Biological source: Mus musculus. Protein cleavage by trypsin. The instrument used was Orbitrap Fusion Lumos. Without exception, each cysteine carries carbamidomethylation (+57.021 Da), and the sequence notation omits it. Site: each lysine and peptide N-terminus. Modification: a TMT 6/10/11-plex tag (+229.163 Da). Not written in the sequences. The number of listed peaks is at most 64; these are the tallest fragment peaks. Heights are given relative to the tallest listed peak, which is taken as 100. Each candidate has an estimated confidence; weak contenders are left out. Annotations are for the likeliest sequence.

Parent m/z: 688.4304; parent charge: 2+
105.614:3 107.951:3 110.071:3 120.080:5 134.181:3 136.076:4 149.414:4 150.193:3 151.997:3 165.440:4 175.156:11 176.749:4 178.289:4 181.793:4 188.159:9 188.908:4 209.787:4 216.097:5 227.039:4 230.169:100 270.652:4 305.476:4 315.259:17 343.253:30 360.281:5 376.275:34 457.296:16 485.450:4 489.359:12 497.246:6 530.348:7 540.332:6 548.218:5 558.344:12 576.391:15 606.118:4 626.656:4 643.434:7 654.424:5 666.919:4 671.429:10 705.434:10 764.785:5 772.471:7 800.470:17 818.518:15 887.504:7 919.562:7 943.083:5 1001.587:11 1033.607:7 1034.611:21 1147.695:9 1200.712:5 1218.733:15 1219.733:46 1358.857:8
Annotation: 376.28 [y1] | 489.36 [y2] | 576.39 [y3] | 705.43 [y4] | 818.52 [y5] | 919.56 [y6] | 1033.61 [y7] | 343.25 [b1] | 457.30 [b2] | 558.34 [b3] | 671.43 [b4] | 800.47 [b5] | 887.50 [b6] | 540.33 [b3-H2O] | 315.26 [a1] | 530.35 [a3] | 643.43 [a4] | 772.47 [a5] | 230.17 [tag ion]
Best match: LNTLESLK, probability 80% or INTIESLK, probability 20%
These differ only by I and L, which have the same mass.
Measured neutral mass: 1374.846 Da